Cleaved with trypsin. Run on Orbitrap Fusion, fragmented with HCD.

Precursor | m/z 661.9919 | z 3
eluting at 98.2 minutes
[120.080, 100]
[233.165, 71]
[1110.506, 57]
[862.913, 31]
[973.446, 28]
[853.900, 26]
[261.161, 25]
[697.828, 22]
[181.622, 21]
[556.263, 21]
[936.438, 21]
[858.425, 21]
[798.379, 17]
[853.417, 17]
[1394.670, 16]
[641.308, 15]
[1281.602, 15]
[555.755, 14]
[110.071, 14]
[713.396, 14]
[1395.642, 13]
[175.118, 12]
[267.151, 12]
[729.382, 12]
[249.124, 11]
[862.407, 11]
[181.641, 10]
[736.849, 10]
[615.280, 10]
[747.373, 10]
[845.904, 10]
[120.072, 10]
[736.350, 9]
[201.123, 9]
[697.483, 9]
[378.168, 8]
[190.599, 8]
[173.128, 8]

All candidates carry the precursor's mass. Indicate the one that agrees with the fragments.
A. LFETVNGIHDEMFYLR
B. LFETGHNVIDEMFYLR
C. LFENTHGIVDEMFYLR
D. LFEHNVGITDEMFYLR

Which one? A, LFETVNGIHDEMFYLR.

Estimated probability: 99%
Peak assignments:
- 110.071: Imm-H
- 120.080: Imm-F
- 173.128: internal TV-CO
- 175.118: y1
- 201.123: internal TV
- 233.165: a2
- 261.161: b2
- 378.168: internal FET
- 555.755: y8^2
- 697.828: y11^2
- 729.382: y5
- 747.373: y12^2
- 853.417: y14-H2O^2
- 853.900: y14-NH3^2
- 858.425: y6
- 862.407: y14^2
- 973.446: y7
- 1110.506: y8
- 1394.670: y11